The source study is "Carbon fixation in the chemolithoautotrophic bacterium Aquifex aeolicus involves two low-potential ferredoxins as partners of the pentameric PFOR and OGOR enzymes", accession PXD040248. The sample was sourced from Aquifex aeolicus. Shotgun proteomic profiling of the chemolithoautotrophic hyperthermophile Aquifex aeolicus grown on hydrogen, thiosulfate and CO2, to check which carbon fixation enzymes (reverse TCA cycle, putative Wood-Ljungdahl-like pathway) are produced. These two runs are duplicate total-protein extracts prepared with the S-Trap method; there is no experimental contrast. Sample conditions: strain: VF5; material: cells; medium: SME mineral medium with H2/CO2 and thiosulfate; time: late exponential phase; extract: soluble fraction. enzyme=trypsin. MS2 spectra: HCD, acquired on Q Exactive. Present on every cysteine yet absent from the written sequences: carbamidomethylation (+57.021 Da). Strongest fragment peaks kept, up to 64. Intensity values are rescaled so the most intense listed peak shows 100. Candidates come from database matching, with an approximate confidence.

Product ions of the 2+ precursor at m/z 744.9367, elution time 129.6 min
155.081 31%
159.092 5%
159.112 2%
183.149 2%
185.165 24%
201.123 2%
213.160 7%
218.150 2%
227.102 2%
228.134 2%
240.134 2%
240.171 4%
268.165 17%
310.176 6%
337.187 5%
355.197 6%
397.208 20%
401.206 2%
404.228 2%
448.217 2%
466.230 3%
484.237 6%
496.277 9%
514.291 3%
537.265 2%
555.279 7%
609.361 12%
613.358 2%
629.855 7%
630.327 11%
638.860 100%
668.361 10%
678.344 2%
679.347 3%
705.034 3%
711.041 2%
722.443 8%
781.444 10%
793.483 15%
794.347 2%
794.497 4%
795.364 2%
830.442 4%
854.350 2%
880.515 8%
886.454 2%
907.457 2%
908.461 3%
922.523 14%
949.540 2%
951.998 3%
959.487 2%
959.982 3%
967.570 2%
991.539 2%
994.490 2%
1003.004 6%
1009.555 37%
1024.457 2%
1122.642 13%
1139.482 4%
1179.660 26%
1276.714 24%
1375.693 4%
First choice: LVPGLSEAILVSYK (99%)
Modifications: none; Elemental formula: C70H117N15O20; Monoisotopic mass: 1487.8599 Da; Error: -0.7 ppm; Explained intensity: 76%; Cleavages seen: 11 of 13; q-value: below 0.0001; Source protein: Homoserine kinase (thrB, O67332); Position in protein: 226-239; Protein's organism: Aquifex aeolicus
Assignments:
| m/z | ion |
|---|---|
| 155.081 | internal PG |
| 185.165 | a2 |
| 201.123 | internal LS |
| 213.160 | b2 |
| 268.165 | internal PGL |
| 310.176 | y2 |
| 355.197 | internal PGLS |
| 397.208 | y3 |
| 401.206 | internal LSEA |
| 484.237 | internal PGLSE |
| 496.277 | y4 |
| 555.279 | internal PGLSEA |
| 609.361 | y5 |
| 629.855 | y12-H2O^2+ |
| 638.860 | y12^2+ |
| 722.443 | y6 |
| 793.483 | y7 |
| 880.515 | b9 |
| 922.523 | y8 |
| 991.539 | y9-H2O |
| 1009.555 | y9 |
| 1122.642 | y10 |
| 1179.660 | y11 |
| 1276.714 | y12 |